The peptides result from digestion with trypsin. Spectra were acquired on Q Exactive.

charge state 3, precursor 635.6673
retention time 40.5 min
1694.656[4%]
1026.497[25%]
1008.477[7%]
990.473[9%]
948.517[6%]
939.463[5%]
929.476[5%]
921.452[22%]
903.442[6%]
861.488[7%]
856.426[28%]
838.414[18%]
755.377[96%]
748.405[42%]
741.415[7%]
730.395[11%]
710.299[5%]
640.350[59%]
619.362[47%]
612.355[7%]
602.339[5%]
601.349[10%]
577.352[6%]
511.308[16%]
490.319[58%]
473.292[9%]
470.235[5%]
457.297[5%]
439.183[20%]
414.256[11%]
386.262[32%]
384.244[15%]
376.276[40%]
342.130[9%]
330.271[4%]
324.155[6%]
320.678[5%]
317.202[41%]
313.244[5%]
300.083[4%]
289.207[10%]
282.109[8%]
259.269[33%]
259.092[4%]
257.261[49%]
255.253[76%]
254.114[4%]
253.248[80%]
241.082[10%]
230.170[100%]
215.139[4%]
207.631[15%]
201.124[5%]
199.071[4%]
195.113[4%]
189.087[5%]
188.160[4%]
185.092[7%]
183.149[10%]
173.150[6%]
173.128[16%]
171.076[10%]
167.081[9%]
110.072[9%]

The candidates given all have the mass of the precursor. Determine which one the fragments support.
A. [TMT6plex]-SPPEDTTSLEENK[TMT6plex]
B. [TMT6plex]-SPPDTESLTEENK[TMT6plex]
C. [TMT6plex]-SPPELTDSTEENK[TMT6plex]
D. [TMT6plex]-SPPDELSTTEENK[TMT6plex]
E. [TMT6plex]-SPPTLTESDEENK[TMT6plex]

Best fit: A
Tally of matched b and y ions: 12 for A, 8 for B, 8 for C, 8 for D and 8 for E.

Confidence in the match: 99%
Annotated peaks:
tag ion: 230.170
b5: 755.377
b4: 640.350
y2: 490.319
y3: 619.362
y4: 748.405
b1: 317.202
y1: 376.276
a2: 386.262
b6: 856.426
b8-H2O: 1026.497
internal-PPED: 439.183
b6-H2O: 838.414
b3: 511.308
internal-SL-CO: 173.128
y4-H2O: 730.395
b2: 414.256
internal-EE-H2O: 241.082
internal-TS-H2O: 171.076
a1: 289.207
y3-H2O: 601.349
y2-NH3: 473.292
internal-PED: 342.130
a4: 612.355
y5: 861.488
y6: 948.517
internal-PPE: 324.155
internal-TS: 189.087
internal-SL: 201.124
y3-NH3: 602.339
b7-H2O: 939.463
internal-PP: 195.113
internal-EE: 259.092